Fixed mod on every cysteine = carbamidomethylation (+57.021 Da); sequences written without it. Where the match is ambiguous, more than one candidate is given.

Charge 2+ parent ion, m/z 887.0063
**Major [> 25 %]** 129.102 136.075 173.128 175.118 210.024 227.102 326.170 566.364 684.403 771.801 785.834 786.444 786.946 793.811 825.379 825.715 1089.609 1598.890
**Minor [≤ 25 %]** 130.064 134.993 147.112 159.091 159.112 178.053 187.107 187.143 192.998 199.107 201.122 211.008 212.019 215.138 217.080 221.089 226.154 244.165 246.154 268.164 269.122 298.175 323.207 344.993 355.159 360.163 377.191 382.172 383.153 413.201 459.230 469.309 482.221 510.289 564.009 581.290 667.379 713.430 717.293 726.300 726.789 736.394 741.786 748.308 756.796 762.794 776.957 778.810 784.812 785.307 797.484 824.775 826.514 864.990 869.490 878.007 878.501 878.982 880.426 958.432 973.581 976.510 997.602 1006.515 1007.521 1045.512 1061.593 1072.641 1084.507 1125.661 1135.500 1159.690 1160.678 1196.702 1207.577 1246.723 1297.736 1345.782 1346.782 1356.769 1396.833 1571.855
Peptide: GYRVTAQSIIPGILER
Probability correct: 0.99
Other candidates: nothing close
Elemental formula: C79H133N23O23
Calculated mass: 1771.9945 Da
Cleavages seen: 10 of 15
Neutral mass: 1771.998 Da
Residues whose order the peaks leave open: G1-Y2, S8-I9, P11-I13, L14-E15
Annotation: imm. Y (136.075); y1 (175.118); b2 (221.089); int(IPG) (268.164); b3-NH3 (360.163); b3 (377.191); b4-NH3 (459.230); int(PGILE) (510.289); y6-NH3 (667.379); y6 (684.403); y14++ (776.957); y7 (797.484); precursor-H2O++ (878.007); precursor-NH3++ (878.501); b9 (976.510); y9 (997.602); b10 (1089.609); y10 (1125.661); y11 (1196.702); y12 (1297.736); b13 (1356.769); y13 (1396.833); b15 (1598.890)

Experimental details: The study's record names Homo sapiens and Mus musculus. Peptides were generated by digestion with trypsin. Spectra were acquired on Q Exactive.